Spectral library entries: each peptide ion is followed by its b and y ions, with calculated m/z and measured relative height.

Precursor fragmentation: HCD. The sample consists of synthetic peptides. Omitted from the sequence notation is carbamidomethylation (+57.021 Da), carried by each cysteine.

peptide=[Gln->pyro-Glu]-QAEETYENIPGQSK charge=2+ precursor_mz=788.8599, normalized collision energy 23
(147.1128,2)[y1+] (183.0764,2)[b2+] (234.1448,7)[y2+] (312.1190,7)[b3+] (419.2249,4)[y4+] (441.1616,5)[b4+] (516.2776,100)[y5+] (542.2093,15)[b5+]
(568.7828,2)[y10++] (629.3617,6)[y6+] (633.3041,1)[y11++] (705.2726,6)[b6+] (743.4046,10)[y7+] (834.3152,7)[b7+] (872.4472,18)[y8+] (948.3582,5)[b8+]
(1035.5105,17)[y9+] (1061.4421,36)[b9+] (1136.5582,10)[y10+]

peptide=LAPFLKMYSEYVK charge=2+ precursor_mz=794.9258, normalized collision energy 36
(147.1128,92)[y1+] (185.1284,27)[b2+] (246.1812,61)[y2+] (282.1812,19)[b3+] (409.2445,45)[y3+] (429.2496,18)[b4+] (524.2626,10)[y8++] (538.2871,19)[y4+]
(625.3192,37)[y5+] (702.8652,54)[y11++] (738.3838,7)[y12++] (788.3825,54)[y6+] (919.4230,100)[y7+] (1047.5179,99)[y8+] (1160.6021,76)[y9+] (1307.6704,20)[y10+]
(1404.7231,8)[y11+]

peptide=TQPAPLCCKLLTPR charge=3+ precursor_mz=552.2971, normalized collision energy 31
(175.1190,2)[y1+] (230.1135,28)[b2+] (272.1717,11)[y2+] (373.2194,5)[y3+] (486.3035,4)[y4+] (524.2755,6)[y8++] (580.8176,4)[y9++] (599.3875,5)[y5+]
(629.3439,100)[y10++] (664.8625,15)[y11++] (713.3889,75)[y12++] (727.4825,3)[y6+] (887.5131,4)[y7+] (1047.5438,6)[y8+] (1160.6278,2)[y9+] (1257.6807,5)[y10+]

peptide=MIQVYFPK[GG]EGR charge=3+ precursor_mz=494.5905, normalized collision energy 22
(232.1404,5)[y2+] (245.1318,26)[b2+] (350.6905,100)[y5++] (361.1830,12)[y3+] (373.1904,16)[b3+] (424.2247,29)[y6++] (472.2588,17)[b4+] (505.7563,11)[y7++]
(555.2905,13)[y8++] (603.3209,8)[y4+] (619.3198,53)[y9++] (635.3221,24)[b5+] (654.3263,1)[b10++] (675.8619,21)[y10++] (700.3737,72)[y5+] (782.3906,10)[b6+]
(847.4421,13)[y6+] (1010.5054,14)[y7+] (1109.5739,4)[y8+]

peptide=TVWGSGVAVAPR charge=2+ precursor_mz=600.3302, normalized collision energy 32
(175.1190,9)[y1+] (201.1234,20)[b2+] (272.1717,10)[y2+] (343.2088,15)[y3+] (387.2027,3)[b3+] (442.2773,15)[y4+] (444.2242,5)[b4+] (500.2722,3)[y10++]
(513.3143,41)[y5+] (612.3828,10)[y6+] (669.4042,31)[y7+] (687.3461,1)[b7+] (756.4363,34)[y8+] (813.4577,100)[y9+] (999.5370,96)[y10+]

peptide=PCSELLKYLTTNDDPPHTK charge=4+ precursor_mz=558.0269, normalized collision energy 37
(147.1128,18)[y1+] (241.6397,3)[y4++] (248.1605,10)[y2+] (258.0907,24)[b2+] (290.1661,43)[y5++] (345.1227,7)[b3+] (385.2194,19)[y3+] (474.1653,20)[b4+]
(482.2722,42)[y4+] (496.2495,8)[b8++] (552.7916,7)[b9++] (579.3250,100)[y5+] (587.2494,22)[b5+] (694.3519,3)[y6+] (700.3334,21)[b6+] (701.3359,6)[y12++]
(765.3834,3)[y13++] (768.3741,3)[b13++] (809.3788,4)[y7+] (828.4284,8)[b7+] (991.4918,4)[b8+] (1104.5758,4)[b9+]

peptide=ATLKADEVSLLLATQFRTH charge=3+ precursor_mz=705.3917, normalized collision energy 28
(156.0768,39)[y1+] (173.0921,100)[b2+] (257.1244,33)[y2+] (286.1761,22)[b3+] (344.6799,3)[y5++] (395.2037,14)[y6++] (413.2256,11)[y3+] (414.2711,28)[b4+]
(430.7223,17)[y7++] (458.2427,14)[b9++] (485.3082,3)[b5+] (487.2643,25)[y8++] (514.7848,17)[b10++] (543.8063,14)[y9++] (560.2939,33)[y4+] (571.3268,39)[b11++]
(600.3351,6)[b6+] (627.8688,14)[b12++] (663.3874,6)[b13++] (688.3525,25)[y5+] (713.9112,6)[b14++] (729.3777,19)[b7+] (789.4002,72)[y6+] (815.4334,8)[y14++]
(828.4462,11)[b8+] (850.9520,22)[y15++] (860.4373,89)[y7+] (914.9995,11)[y16++] (915.4782,39)[b9+] (929.5253,6)[b17++] (971.5414,8)[y17++] (973.5214,53)[y8+]
(980.0491,11)[b18++] (1028.5623,50)[b10+] (1086.6055,53)[y9+] (1141.6464,28)[b11+] (1199.6896,25)[y10+] (1254.7303,3)[b12+] (1286.7216,100)[y11+]

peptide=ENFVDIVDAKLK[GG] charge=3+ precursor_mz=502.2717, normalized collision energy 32
(244.0928,21)[b2+] (261.1557,18)[y1+] (374.2398,20)[y2+] (391.1612,13)[b3+] (394.2372,5)[y6++] (450.7793,2)[y7++] (490.2296,5)[b4+] (502.3347,49)[y3+]
(573.3719,36)[y4+] (605.2566,19)[b5+] (688.3988,100)[y5+] (718.3406,11)[b6+] (787.4672,49)[y6+] (900.5513,5)[y7+] (1015.5782,9)[y8+]

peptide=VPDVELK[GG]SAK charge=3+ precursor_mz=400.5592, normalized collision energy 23
(147.1128,5)[y1+] (197.1284,3)[b2+] (218.1499,3)[y2+] (274.1635,2)[y4++] (305.1819,18)[y3+] (312.1554,6)[b3+] (330.7056,3)[y5++] (395.2269,1)[y6++]
(411.2238,4)[b4+] (444.7611,1)[y7++] (448.2478,1)[b7++] (502.2746,4)[y8++] (540.2664,11)[b5+] (547.3198,15)[y4+] (550.8010,100)[y9++] (653.3505,3)[b6+]
(660.4039,7)[y5+] (789.4465,7)[y6+] (888.5149,4)[y7+] (1003.5419,3)[y8+]

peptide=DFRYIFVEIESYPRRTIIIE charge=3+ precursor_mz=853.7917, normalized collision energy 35
(148.0604,59)[y1+] (261.1445,59)[y2+] (263.1026,19)[b2+] (419.2037,33)[b3+] (499.3113,15)[y8++] (535.7689,11)[b8++] (580.8430,7)[y9++] (624.3589,100)[y10++]
(695.3511,7)[b5+] (744.4614,7)[y6+] (745.4223,70)[y12++] (809.9436,11)[y13++] (842.4196,26)[b6+] (859.4778,26)[y14++] (933.0120,22)[y15++] (941.4880,19)[b7+]
(989.5540,22)[y16++] (1070.5305,41)[b8+] (1071.0857,33)[y17++]

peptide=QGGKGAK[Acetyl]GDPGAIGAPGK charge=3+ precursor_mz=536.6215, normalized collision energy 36
(147.1128,10)[y1+] (186.0873,2)[b2+] (204.1343,12)[y2+] (243.1088,2)[b3+] (301.1870,100)[y3+] (371.2037,2)[b4+] (372.2242,9)[y4+] (384.2242,34)[y9++]
(429.2456,32)[y5+] (499.2623,33)[b6+] (542.3297,20)[y6+] (555.3011,2)[y12++] (613.3668,13)[y7+] (669.3679,2)[b7+] (670.3882,25)[y8+] (726.3893,3)[b8+]
(767.4410,30)[y9+] (841.4163,6)[b9+] (939.4894,3)[y11+] (1066.5276,2)[b12+]

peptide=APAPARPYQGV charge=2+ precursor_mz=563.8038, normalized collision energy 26
(169.0972,47)[b2+] (175.1077,9)[y2+] (240.1343,42)[b3+] (303.1663,3)[y3+] (337.1870,2)[b4+] (408.2242,1)[b5+] (444.2403,46)[y8++] (476.7536,17)[b9++]
(479.7589,16)[y9++] (505.2643,10)[b10++] (528.2853,50)[y10++] (563.2824,9)[y5+] (719.3835,2)[y6+] (790.4206,6)[y7+] (824.4413,6)[b8+] (887.4734,100)[y8+]
(952.4999,9)[b9+] (958.5105,47)[y9+] (1009.5214,3)[b10+] (1055.5632,4)[y10+]

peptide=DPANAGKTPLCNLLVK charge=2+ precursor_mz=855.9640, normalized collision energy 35
(147.1128,53)[y1+] (213.0870,60)[b2+] (246.1812,66)[y2+] (284.1241,76)[b3+] (359.2653,32)[y3+] (398.1670,76)[b4+] (426.7141,2)[b9++] (469.2041,73)[b5+]
(472.3493,14)[y4+] (478.7835,2)[y8++] (483.2562,3)[b10++] (526.2256,22)[b6+] (563.2715,17)[b11++] (586.3923,14)[y5+] (593.3549,2)[y10++] (620.2930,35)[b12++]
(621.8655,3)[y11++] (654.3206,20)[b7+] (657.3841,5)[y12++] (676.8350,25)[b13++] (714.4056,21)[y13++] (733.3770,4)[b14++] (746.4229,17)[y6+] (749.9241,8)[y14++]
(755.3682,32)[b8+] (798.4505,66)[y15++] (859.5070,6)[y7+] (956.5598,100)[y8+] (965.5051,9)[b10+] (1057.6074,54)[y9+] (1125.5358,5)[b11+] (1185.7024,12)[y10+]
(1239.5786,8)[b12+] (1242.7239,34)[y11+] (1313.7610,12)[y12+] (1352.6627,4)[b13+] (1427.8040,3)[y13+]